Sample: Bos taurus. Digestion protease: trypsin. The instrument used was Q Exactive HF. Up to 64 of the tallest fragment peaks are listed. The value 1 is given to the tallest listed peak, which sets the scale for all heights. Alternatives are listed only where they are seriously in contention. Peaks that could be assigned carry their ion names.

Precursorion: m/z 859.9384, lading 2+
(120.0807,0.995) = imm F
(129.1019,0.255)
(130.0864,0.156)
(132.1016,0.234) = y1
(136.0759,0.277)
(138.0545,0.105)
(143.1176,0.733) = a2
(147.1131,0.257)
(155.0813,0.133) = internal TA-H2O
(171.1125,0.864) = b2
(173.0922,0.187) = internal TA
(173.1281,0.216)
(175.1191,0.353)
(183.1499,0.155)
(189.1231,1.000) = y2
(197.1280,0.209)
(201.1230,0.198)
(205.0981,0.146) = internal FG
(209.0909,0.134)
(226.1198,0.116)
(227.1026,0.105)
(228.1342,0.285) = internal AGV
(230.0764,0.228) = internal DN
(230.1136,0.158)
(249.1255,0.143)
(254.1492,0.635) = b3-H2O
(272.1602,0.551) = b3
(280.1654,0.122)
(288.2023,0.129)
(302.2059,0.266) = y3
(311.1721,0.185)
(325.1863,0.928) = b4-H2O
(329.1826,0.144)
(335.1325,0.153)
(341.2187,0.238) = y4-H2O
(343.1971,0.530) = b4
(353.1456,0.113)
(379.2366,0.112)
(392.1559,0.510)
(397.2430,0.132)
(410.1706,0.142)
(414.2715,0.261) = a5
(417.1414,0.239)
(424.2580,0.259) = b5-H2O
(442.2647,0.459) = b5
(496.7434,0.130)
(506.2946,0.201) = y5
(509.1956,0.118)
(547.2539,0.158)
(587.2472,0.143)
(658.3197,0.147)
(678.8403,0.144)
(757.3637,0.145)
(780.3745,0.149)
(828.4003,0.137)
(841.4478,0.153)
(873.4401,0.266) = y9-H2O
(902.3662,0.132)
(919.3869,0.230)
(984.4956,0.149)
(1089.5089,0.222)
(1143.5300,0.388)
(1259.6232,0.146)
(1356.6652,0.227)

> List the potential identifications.
GLTAVSNNAGVDNFGLGL - 99%

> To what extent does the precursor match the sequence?
The m/z calculates to 859.9390, so the error is -0.7 ppm.

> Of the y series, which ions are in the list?
y1, y2, y3 and y5.

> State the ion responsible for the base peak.
Peak at m/z 189.1231, assigned y2: the last 2 residues (GL), charge 1+.